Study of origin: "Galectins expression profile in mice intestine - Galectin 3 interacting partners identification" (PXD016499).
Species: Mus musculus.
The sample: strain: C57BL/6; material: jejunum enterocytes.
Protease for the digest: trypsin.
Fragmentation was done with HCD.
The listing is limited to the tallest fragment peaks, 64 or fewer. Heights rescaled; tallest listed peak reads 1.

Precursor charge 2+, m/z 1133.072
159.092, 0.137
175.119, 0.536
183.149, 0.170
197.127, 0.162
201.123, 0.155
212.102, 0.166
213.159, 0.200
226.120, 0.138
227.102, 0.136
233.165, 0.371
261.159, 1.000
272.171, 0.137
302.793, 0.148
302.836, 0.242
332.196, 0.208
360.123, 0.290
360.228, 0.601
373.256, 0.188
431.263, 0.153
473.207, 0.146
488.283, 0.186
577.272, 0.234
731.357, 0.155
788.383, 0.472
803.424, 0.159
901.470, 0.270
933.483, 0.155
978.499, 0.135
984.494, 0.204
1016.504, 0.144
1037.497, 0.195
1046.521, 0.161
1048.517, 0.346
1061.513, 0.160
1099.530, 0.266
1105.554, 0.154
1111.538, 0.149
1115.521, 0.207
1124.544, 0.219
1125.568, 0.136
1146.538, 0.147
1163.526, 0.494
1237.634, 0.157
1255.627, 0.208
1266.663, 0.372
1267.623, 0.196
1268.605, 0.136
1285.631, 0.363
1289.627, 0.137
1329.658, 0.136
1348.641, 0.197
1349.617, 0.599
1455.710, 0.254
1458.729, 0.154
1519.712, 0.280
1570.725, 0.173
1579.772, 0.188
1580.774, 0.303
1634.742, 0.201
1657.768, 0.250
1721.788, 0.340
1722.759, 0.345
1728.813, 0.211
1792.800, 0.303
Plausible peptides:
#1 FLVLASDGLWDM[+15.9949]LGNEDVVR, fairly high, 90%
Mods: oxidation on M12
Explained intensity: 52%
Cleavages seen: 16 of 19
Source protein: [Pyruvate dehydrogenase [acetyl-transferring]]-phosphatase 2, mitochondrial (Pdp2, Q504M2)
Organism: Mus musculus
Observed mass: 2264.129 Da
Identified fragments:
159.092, 0.137 Imm-W
175.119, 0.536 y1
183.149, 0.170 unassigned
197.127, 0.162 unassigned
201.123, 0.155 unassigned
212.102, 0.166 unassigned
213.159, 0.200 internal LV
226.120, 0.138 unassigned
227.102, 0.136 unassigned
233.165, 0.371 a2
261.159, 1.000 b2
272.171, 0.137 unassigned
302.793, 0.148 unassigned
302.836, 0.242 unassigned
332.196, 0.208 unassigned
360.123, 0.290 unassigned
360.228, 0.601 b3
373.256, 0.188 y3
431.263, 0.153 unassigned
473.207, 0.146 unassigned
488.283, 0.186 y4
577.272, 0.234 unassigned
731.357, 0.155 y6
788.383, 0.472 y7
803.424, 0.159 b8
901.470, 0.270 y8
933.483, 0.155 unassigned
978.499, 0.135 unassigned
984.494, 0.204 unassigned
1016.504, 0.144 unassigned
1037.497, 0.195 unassigned
1046.521, 0.161 unassigned
1048.517, 0.346 y9
1061.513, 0.160 unassigned
1099.530, 0.266 y10-CH4SO
1105.554, 0.154 unassigned
1111.538, 0.149 unassigned
1115.521, 0.207 unassigned
1124.544, 0.219 parent-NH3 2+
1125.568, 0.136 unassigned
1146.538, 0.147 unassigned
1163.526, 0.494 y10
1237.634, 0.157 unassigned
1255.627, 0.208 unassigned
1266.663, 0.372 unassigned
1267.623, 0.196 unassigned
1268.605, 0.136 unassigned
1285.631, 0.363 unassigned
1289.627, 0.137 unassigned
1329.658, 0.136 unassigned
1348.641, 0.197 unassigned
1349.617, 0.599 y11
1455.710, 0.254 y13-CH4SO
1458.729, 0.154 unassigned
1519.712, 0.280 y13
1570.725, 0.173 unassigned
1579.772, 0.188 unassigned
1580.774, 0.303 unassigned
1634.742, 0.201 y14
1657.768, 0.250 y15-CH4SO
1721.788, 0.340 y15
1722.759, 0.345 unassigned
1728.813, 0.211 y16-CH4SO
1792.800, 0.303 y16